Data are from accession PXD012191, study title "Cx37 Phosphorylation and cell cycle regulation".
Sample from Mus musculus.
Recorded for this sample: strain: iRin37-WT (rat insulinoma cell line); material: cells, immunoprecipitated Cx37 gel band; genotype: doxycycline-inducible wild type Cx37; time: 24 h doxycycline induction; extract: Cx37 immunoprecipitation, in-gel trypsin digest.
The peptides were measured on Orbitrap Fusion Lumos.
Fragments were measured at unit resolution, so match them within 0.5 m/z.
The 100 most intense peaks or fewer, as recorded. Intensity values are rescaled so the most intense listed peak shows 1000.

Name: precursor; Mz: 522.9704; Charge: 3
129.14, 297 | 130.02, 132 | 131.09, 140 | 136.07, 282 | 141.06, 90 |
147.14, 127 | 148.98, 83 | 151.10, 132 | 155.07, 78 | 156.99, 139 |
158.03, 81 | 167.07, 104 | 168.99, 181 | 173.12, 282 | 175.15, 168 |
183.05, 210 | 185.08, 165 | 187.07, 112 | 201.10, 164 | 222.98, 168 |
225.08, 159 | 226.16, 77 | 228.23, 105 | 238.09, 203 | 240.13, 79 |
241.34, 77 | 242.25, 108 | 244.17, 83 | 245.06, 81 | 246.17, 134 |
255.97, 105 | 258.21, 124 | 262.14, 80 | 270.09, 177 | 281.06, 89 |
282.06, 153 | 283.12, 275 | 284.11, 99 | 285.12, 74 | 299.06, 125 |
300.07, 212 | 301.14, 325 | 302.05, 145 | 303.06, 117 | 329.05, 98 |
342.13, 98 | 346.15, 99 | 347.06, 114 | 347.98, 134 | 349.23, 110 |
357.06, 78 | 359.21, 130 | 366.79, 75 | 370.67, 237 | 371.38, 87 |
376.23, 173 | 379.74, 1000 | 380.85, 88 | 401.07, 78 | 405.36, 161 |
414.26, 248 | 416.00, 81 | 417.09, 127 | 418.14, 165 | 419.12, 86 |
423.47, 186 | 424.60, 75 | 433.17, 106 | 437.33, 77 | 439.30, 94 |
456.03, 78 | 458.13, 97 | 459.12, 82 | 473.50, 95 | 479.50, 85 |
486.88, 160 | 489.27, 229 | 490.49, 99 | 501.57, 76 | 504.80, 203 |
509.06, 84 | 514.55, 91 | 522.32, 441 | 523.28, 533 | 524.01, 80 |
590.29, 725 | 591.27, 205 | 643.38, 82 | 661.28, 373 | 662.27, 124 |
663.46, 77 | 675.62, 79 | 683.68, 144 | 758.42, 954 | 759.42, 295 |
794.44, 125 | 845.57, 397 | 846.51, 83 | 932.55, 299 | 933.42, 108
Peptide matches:
#1 [+42.0106]-GARKGVVVPATSTGPK - 55%
#2 GARK[+42.0106]GVVVPATSTGPK - 45%
Peak annotations (best match): y1+ 147.14 | b4++ 228.23 | y2+ 244.17 | y3-H2O+ 283.12 | y3+ 301.14 | y8++ 379.74 | b8++ 405.36 | b4-H2O+ 437.33 | y5+ 489.27 | y6+ 590.29 | y6+ iso1 591.27 | y7+ 661.28 | y7+ iso1 662.27 | y8+ 758.42 | y8+ iso1 759.42